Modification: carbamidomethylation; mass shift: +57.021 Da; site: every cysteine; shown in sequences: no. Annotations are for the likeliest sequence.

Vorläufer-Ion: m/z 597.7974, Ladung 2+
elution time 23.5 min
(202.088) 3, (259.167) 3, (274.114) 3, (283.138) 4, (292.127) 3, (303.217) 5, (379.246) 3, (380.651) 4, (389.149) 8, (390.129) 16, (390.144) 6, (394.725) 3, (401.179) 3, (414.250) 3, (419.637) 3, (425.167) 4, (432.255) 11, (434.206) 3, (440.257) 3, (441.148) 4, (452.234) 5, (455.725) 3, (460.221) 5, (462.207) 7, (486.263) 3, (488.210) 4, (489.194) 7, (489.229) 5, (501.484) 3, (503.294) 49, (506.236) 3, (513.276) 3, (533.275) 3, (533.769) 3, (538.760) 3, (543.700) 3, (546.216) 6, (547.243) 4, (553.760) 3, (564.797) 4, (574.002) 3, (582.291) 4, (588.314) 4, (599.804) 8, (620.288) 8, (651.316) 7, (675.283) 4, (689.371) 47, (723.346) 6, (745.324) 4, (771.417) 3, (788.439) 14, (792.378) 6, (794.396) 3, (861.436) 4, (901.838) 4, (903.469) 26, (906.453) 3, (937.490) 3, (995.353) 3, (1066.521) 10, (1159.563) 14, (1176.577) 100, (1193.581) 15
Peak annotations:
mz,ion
303.217,y2 +KR
432.255,y3 +E
503.294,y4 +A
689.371,y5 +W
788.439,y6 +V
394.725,y6++
903.469,y7 +D
452.234,y7++
1066.521,y8 +Y
533.769,y8++
292.127,b2 +QY
414.250,y3-H2O
486.263,y4-NH3
771.417,y6-NH3
274.114,b2-H2O
389.149,b3-H2O
390.129,b3-NH3
488.210,b4-H2O
489.194,b4-NH3
675.283,b5-NH3
745.324,b6-H2O
401.179,int. DVW
Best match: QYDVWAEKR
Posterior probability: 99%
Mods: none; Theoretical neutral mass: 1193.5829 Da; Mass error: -2.2 ppm; Intensity explained: 45%; Backbone bonds with an ion: 7 of 8; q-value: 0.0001; Species: Caulobacter vibrioides; Residues the ladder does not order: K8-R9

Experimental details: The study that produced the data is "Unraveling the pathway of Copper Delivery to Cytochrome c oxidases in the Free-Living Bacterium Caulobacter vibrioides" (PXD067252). The biological material was derived from Caulobacter vibrioides NA1000. The sample: strain: NA1000; material: whole cells. Proteins were subjected to digestion with trypsin. What were the spectra measured on? timsTOF Pro.